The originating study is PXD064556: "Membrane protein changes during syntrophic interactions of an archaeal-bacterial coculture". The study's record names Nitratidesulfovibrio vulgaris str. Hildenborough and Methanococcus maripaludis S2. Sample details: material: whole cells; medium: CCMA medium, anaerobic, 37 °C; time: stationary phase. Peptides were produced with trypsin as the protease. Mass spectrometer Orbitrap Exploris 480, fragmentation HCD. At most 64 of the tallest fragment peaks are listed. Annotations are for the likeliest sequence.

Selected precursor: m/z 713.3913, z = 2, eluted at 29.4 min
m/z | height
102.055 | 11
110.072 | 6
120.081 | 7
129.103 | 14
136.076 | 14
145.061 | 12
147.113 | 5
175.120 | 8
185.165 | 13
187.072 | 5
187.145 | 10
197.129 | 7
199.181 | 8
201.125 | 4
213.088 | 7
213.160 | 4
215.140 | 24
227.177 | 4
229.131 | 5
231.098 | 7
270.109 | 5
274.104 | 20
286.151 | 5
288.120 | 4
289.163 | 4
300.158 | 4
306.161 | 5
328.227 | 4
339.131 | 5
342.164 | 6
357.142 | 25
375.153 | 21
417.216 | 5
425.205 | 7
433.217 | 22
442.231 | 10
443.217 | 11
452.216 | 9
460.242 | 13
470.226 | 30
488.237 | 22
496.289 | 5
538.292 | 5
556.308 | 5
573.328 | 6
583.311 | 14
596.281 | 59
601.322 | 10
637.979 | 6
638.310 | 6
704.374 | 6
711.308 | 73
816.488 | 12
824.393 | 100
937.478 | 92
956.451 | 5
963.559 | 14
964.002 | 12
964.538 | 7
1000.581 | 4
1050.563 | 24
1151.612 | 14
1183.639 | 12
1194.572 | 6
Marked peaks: 102.055 (a1), 120.081 (imm(F)), 129.103 (y1-H2O), 136.076 (imm(Y)), 147.113 (y1), 215.140 (a2), 300.158 (b3), 816.488 (y7), 963.559 (y8), 1183.639 (y10)
Call: EIGYFGIEELKK - 90%
PTMs: none
Chemical formula: C67H104N14O20
Monoisotopic mass: 1424.7551 Da
Precursor mass error: +9.1 ppm
Share of listed intensity explained: 13%
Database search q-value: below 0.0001
Protein's organism: Methanococcus maripaludis
Stretches of unproven order: E1-I2, G6-K11
Probable co-eluting peptide: SGETLLLDYGSGGR (2+), giving 145.061 (b2), 175.120 (y1), 274.104 (b3), 289.163 (y3), 375.153 (b4), 433.217 (y5), 488.237 (b5), 596.281 (y6), 601.322 (b6), 711.308 (y7), 824.393 (y8), 937.478 (y9), 1050.563 (y10), 1151.612 (y11)